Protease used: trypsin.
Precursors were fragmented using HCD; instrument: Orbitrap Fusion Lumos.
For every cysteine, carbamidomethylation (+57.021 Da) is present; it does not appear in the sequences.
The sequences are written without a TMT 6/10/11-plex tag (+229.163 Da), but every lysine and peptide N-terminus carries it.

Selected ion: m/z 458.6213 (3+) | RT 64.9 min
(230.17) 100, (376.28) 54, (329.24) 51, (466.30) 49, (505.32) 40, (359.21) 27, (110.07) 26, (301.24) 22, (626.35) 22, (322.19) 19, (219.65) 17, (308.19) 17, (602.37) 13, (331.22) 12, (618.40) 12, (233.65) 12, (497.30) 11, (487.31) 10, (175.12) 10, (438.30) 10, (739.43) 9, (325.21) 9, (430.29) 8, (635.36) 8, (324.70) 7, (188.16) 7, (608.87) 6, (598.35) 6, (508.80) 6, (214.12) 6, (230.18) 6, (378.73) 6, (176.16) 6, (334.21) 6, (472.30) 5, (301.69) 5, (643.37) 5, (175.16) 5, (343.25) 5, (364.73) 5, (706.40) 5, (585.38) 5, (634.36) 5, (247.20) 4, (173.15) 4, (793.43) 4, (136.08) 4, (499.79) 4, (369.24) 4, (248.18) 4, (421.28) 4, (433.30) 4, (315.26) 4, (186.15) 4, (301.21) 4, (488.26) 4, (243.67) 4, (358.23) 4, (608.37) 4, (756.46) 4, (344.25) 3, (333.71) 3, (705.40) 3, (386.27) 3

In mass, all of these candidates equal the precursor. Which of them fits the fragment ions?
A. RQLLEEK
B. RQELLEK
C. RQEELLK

Answer: B
Totals of matched b and y ions: 5 for A, 9 for B and 5 for C.

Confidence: firm, 99%
Marked peaks: y1 +K 376.28 | y2 +E 505.32 | y3 +L 618.40 | b1 +R 386.27 | b3 +QE 643.37 | b3++ 322.19 | b4 +L 756.46 | b4++ 378.73 | b6++ +LE 499.79 | y2-H2O 487.31 | b2-NH3 497.30 | b3-NH3 626.35 | b4-NH3 739.43 | tag ion 230.17